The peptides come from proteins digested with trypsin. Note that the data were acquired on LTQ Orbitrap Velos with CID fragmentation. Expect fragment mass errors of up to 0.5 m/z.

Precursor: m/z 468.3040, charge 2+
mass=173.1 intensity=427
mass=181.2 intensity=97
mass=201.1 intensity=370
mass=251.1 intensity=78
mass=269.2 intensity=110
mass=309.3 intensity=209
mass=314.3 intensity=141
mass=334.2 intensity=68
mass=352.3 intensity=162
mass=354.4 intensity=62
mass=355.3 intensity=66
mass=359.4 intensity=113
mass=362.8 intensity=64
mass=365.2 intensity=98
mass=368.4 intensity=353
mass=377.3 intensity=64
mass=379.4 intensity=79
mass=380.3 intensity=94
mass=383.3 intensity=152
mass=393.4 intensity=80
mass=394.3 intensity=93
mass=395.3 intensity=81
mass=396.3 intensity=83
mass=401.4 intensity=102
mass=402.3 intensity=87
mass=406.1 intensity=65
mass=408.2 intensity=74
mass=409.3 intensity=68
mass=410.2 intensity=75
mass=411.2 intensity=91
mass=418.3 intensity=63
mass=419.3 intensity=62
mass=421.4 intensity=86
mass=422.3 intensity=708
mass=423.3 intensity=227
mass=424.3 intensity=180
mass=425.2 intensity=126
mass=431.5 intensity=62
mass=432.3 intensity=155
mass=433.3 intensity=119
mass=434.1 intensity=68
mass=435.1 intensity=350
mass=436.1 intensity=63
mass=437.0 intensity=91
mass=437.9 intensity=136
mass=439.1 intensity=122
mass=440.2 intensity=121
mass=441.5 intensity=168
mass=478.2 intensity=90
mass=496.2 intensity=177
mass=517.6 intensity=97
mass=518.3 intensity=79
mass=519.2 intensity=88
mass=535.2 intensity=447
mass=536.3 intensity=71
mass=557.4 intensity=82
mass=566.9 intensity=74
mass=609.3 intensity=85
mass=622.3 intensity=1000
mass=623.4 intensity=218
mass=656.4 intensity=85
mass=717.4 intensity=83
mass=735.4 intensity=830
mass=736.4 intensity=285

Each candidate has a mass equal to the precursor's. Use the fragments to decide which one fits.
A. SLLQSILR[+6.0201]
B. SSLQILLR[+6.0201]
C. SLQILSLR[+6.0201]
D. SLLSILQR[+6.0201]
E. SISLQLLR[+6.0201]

It's D: SLLSILQR[+6.0201]. b and y ions that find a matching peak: 7 for A, 2 for B, 5 for C, 11 for D and 7 for E.

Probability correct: 0.99
Peak identities: 173.1: a_2; 181.2: y_1; 201.1: b_2; 309.3: y_2; 368.4: y_6(2+); 383.3: b_4-H2O; 422.3: y_3; 423.3: y_3+i; 496.2: b_5-H2O; 518.3: y_4-NH3; 535.2: y_4; 536.3: y_4+i; 609.3: b_6-H2O; 622.3: y_5; 623.4: y_5+i; 717.4: y_6-H2O; 735.4: y_6; 736.4: y_6+i